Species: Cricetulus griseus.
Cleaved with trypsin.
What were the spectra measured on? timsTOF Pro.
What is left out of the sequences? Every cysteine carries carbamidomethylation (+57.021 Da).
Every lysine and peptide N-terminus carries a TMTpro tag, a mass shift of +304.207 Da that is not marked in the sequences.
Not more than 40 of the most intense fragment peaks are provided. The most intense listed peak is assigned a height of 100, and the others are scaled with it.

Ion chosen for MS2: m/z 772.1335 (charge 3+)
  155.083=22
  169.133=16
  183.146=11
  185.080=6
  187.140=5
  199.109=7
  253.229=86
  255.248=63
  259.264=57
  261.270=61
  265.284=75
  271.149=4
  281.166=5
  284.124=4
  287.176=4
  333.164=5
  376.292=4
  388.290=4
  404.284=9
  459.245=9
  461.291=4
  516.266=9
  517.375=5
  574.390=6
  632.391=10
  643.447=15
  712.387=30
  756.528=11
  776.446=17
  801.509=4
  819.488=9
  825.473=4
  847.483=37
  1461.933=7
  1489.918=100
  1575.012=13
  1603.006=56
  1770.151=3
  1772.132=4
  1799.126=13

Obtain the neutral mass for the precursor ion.
Computed: 2313.379 Da. Method: (m/z − 1.00728) × 3.

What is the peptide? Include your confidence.
VLDSGAPIKIPVGPETL
Certainty: 0.99

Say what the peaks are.
b9 1489.918, b10 1603.006, b6 847.483, y7 712.387, b5 776.446, int. PIK 643.447, a10 1575.012, b12 1799.126, int. PIKI 756.528, b3 632.391, a6 819.488, y4 459.245, b1 404.284, y5 516.266, a9 1461.933, y8 825.473, int. GPE 284.124, a1 376.292

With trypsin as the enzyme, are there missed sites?
1, C-terminal to K9.